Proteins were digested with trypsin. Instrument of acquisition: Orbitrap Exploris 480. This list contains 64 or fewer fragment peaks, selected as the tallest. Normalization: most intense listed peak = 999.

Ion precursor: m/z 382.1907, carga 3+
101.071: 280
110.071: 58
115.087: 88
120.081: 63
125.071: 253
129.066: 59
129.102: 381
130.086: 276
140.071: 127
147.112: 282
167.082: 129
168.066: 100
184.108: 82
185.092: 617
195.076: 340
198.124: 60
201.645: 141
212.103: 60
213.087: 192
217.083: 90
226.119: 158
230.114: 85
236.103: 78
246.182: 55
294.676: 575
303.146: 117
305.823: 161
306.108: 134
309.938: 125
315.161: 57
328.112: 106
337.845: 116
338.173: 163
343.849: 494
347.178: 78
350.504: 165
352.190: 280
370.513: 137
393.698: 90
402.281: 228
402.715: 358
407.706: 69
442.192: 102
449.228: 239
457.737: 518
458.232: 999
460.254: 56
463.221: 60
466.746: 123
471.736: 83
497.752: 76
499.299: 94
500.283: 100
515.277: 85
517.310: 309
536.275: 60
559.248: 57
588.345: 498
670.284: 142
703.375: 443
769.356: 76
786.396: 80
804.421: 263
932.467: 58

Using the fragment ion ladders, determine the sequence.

At charge 3+, a precursor m/z of 382.1907 gives a neutral mass of 1143.550 Da.

From the C-terminus, the y series, with water plus one proton (19.018) as its origin:
y1 147.112: +128.094 = K
y2 246.182: +99.070 = V
y3 402.281: +156.099 = R
y4 517.310: +115.029 = D
y5 588.345: +71.035 = A
y6 703.375: +115.030 = D
y7 804.421: +101.046 = T
The last y ion falls 340.14 short of MH+, which corresponds to a gap, not read here

From the N-terminus, the b series, with one proton (1.007) as its origin:
b2 213.087: +212.080 = maybe D + P; order not shown
b4 442.192: +229.105 = maybe Q + T; order not shown

Across the two ladders, b 213.087 to the complement of y 804.421: 128.06 = Q

Putting the steps together: [gap 212.080]QTDADRVK. This is not a full sequence.

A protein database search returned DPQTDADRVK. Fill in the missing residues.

Gap 212.080 -> DP (212.080)
Calculated mass 1143.552 Da; observed 1143.550 Da.

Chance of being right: 0.99
Fragment ions:
101.071 immonium Q
129.102 y(1)-18
130.086 y(1)-17
147.112 y(1)
185.092 a(2)
195.076 b(2)-18
198.124 int(PQ-28)
201.645 y(3)(2+)
212.103 int(QT-18)
213.087 b(2)
217.083 int(TD)
226.119 int(PQ)
230.114 int(QT)
246.182 y(2)
294.676 y(5)(2+)
343.849 y(9)(3+)
352.190 y(6)(2+)
402.281 y(3)
402.715 y(7)(2+)
442.192 b(4)
457.737 y(8)-18(2+)
458.232 y(8)-17(2+)
466.746 y(8)(2+)
499.299 y(4)-18
500.283 y(4)-17
515.277 y(9)(2+)
517.310 y(4)
588.345 y(5)
703.375 y(6)
804.421 y(7)